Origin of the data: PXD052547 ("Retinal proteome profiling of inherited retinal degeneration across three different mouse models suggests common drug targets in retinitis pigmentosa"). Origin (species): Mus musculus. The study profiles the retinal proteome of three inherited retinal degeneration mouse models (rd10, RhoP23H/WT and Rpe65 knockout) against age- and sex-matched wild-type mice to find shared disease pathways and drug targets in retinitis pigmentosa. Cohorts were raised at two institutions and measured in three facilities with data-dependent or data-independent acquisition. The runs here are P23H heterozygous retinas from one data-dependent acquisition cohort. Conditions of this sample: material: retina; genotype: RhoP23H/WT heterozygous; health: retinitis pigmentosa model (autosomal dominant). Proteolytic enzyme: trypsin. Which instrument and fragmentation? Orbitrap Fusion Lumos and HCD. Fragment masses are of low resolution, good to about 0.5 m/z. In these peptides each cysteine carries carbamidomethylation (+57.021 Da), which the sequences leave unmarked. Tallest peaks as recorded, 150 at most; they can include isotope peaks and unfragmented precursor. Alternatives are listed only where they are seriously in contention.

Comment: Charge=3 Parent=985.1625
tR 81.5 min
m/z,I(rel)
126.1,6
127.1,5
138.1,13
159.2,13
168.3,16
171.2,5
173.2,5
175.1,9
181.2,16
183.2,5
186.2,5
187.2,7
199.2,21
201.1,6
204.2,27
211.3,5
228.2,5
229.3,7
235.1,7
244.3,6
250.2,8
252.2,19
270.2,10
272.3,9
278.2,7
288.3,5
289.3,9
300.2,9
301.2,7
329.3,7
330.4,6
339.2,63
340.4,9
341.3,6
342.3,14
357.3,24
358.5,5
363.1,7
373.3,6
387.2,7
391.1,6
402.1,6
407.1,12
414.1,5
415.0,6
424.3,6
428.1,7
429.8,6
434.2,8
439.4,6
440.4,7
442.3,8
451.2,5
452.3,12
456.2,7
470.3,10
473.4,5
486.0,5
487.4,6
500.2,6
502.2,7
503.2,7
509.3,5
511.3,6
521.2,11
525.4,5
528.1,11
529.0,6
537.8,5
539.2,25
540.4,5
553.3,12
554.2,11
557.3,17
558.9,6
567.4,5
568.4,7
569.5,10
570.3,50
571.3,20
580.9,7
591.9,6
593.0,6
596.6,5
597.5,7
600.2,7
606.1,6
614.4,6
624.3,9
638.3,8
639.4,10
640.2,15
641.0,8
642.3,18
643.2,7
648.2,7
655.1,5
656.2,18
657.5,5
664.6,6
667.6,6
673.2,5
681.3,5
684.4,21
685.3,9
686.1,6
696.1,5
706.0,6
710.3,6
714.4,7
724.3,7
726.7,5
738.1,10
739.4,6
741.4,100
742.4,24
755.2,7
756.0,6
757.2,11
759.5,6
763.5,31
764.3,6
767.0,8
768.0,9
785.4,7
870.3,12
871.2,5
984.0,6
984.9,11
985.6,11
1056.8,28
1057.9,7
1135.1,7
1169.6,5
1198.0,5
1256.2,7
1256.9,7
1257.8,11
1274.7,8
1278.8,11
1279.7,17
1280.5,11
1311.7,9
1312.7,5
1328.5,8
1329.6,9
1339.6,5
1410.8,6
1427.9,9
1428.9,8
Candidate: LDLWNLNNDTEVPTASISVEGNPALNR with an M+1 precursor - moderate / LDLWNLNN[Deamidated]DTEVPTASISVEGNPALNR - very low / LDLWNLN[Deamidated]NDTEVPTASISVEGNPALNR - very low
Protein match: Cytoplasmic dynein 1 intermediate chain 2 (Dync1i2, O88487); Location: 523-549; Measured neutral mass: 2952.466 Da (M+1 peak)
Fragment ions for the leading candidate:
ion	m/z
y1	175.1
y2	289.3
y5	570.3
y6	684.4
y7	741.4
y8	870.3
y11	1169.6
y15++	763.5
b3	342.3
b5	642.3
b11	1328.5
y4-NH3	456.2
y5-NH3	553.3
b5-H2O	624.3
b11-NH3	1311.7
a2	201.1
immonium W	159.2
y5 13C	571.3
b5 13C	643.2
y6 13C	685.3
y7 13C	742.4
y8 13C	871.2
b11-NH3 13C	1312.7